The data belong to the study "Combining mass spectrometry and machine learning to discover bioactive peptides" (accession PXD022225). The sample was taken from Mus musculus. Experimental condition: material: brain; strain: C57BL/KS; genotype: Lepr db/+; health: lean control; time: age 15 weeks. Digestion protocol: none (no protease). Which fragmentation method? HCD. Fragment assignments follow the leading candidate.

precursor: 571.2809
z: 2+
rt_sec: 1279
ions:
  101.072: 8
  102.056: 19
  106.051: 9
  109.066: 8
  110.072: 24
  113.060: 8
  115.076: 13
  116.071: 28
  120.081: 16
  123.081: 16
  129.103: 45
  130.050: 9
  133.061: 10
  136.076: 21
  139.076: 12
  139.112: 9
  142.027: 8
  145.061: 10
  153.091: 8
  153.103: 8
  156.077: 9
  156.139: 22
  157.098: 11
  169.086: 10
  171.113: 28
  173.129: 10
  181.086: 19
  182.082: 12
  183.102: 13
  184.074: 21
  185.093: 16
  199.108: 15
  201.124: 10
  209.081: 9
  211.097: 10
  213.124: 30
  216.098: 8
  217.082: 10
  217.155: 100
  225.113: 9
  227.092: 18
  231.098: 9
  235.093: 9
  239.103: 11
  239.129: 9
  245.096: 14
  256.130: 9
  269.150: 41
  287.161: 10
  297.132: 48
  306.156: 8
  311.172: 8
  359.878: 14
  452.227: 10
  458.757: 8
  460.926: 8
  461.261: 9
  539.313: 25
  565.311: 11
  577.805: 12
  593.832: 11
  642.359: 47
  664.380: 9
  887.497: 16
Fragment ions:
235.093  y2
452.227  b4
565.311  b5
664.380  b6
217.082  y2-H2O
306.156  b3-H2O
101.072  imm. Q
102.056  imm. E
110.072  imm. H
Ranking: {"SVHQLVENTD": "90%"}
Elemental formula: C47H76N14O19; Matched intensity: 11%; Neutral mass: 1140.547 Da; Order taken from the database: S1-Q4, E7-N8, T9-D10